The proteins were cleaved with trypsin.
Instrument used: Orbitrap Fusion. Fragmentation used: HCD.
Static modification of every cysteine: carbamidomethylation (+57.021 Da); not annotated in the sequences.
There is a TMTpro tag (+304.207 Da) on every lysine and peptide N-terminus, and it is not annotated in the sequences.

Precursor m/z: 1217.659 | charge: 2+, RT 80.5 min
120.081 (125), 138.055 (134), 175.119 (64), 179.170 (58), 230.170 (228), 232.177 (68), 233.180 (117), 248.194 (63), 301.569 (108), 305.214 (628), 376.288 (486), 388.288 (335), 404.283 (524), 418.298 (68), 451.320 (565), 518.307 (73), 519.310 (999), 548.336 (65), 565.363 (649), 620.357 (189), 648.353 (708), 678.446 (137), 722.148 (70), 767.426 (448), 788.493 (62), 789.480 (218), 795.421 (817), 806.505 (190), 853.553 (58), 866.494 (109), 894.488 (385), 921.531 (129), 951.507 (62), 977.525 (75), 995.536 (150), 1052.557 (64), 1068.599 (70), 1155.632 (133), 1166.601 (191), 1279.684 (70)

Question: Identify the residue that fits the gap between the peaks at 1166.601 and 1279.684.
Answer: Between the peaks lies a gap of 113.083, matching leucine or isoleucine (L/I), for which the residue mass is 113.084.

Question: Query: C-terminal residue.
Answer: Lysine, K.

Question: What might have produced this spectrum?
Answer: VDEFVTGNLSFDQINK
Estimated confidence: very strong

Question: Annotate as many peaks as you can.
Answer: y(1) at 451.320 | y(2) at 565.363 | y(3) at 678.446 | y(4) at 806.505 | y(5) at 921.531 | y(6) at 1068.599 | y(7) at 1155.632 | b(1) at 404.283 | b(2) at 519.310 | b(3) at 648.353 | b(4) at 795.421 | b(5) at 894.488 | b(6) at 995.536 | b(7) at 1052.557 | b(8) at 1166.601 | b(9) at 1279.684 | y(2)-NH3 at 548.336 | y(4)-H2O at 788.493 | y(4)-NH3 at 789.480 | b(6)-H2O at 977.525 | a(1) at 376.288 | a(3) at 620.357 | a(4) at 767.426 | a(5) at 866.494 | imm. F at 120.081 | cleaved tag at 305.214

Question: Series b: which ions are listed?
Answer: b1, b2, b3, b4, b5, b6, b7, b8 and b9.

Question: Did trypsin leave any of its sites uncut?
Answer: It has none.